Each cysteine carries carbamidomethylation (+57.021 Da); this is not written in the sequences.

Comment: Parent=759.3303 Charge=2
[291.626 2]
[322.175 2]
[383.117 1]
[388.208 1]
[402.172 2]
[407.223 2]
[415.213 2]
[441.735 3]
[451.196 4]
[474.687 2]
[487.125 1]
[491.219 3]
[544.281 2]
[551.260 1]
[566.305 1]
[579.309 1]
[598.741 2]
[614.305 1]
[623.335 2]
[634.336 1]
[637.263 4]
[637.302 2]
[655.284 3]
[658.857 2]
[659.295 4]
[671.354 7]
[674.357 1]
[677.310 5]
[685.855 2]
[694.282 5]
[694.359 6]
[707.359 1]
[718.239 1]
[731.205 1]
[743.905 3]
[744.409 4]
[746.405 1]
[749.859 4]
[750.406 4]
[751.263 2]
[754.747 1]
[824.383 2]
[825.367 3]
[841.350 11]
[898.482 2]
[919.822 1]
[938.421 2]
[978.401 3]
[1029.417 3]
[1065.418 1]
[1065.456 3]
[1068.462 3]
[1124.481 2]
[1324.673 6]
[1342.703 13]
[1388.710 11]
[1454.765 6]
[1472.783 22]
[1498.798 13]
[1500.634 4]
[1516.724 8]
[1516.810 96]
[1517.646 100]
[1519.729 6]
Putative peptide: (pyro)-QPIMSHFGGEGCSK (strong, 90%)
Molecular formula: C64H96N18O21S2 | Monoisotopic mass: 1516.6439 Da | Mass error: +1.4 ppm | Matched intensity: 36% | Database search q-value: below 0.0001 | Residues whose order the peaks leave open: Q1-P2, C12-K14
Labelled peaks:
b3: 322.175
y4: 451.196
y11^2: 598.741
y6: 637.263
y12^2: 655.284
b6-H2O: 659.295
b6: 677.310
y7: 694.282
b7: 824.383
y8: 841.350
b9: 938.421
y9: 978.401
y10: 1065.456
b11: 1124.481
precursor: 1517.646

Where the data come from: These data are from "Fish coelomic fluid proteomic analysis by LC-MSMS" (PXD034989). Peptides were generated by digestion with trypsin. Instrument for these spectra: timsTOF Pro.